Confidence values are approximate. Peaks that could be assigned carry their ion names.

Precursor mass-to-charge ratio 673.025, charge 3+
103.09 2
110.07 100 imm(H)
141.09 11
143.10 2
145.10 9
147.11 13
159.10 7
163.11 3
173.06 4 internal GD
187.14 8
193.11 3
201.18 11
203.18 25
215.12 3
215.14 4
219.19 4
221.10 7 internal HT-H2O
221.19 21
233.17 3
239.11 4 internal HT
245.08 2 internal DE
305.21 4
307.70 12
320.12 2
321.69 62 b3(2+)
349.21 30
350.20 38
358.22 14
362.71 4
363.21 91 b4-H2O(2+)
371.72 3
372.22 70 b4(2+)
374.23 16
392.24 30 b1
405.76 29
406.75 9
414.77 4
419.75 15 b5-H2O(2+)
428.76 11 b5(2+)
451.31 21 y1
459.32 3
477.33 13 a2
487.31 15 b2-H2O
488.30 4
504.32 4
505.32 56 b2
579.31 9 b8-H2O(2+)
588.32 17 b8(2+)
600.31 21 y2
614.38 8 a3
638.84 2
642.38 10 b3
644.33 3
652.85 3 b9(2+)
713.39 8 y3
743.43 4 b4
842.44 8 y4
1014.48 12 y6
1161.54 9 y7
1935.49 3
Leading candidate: [iTRAQ8plex]-SLHTLFGDELC[Methylthio]K[iTRAQ8plex] [99%]
Modified residues: an iTRAQ 8-plex tag on the N-terminus, methylthio (MMTS) blocking on C11 and an iTRAQ 8-plex tag on K12 | Formula: C75[13C]14H145N21[15N]2O25S2 | Monoisotopic mass: 2016.0634 Da | Source protein: Albumin (ALB, P02769) | Residues: 89-100 | Species: Bos taurus | Stretches of unproven order: G7-D8

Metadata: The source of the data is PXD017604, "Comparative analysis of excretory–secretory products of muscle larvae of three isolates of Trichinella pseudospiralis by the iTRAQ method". Organism(s): Trichinella pseudospiralis. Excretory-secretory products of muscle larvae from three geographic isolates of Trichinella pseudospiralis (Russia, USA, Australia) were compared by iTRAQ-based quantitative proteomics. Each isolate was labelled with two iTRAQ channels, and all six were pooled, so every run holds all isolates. Conditions of this sample: material: excretory-secretory products of muscle larvae; time: muscle larva stage; isolates mixed: USA, Australia, Russia (2 channels each). The peptides come from proteins digested with trypsin. Source instrument: Q Exactive.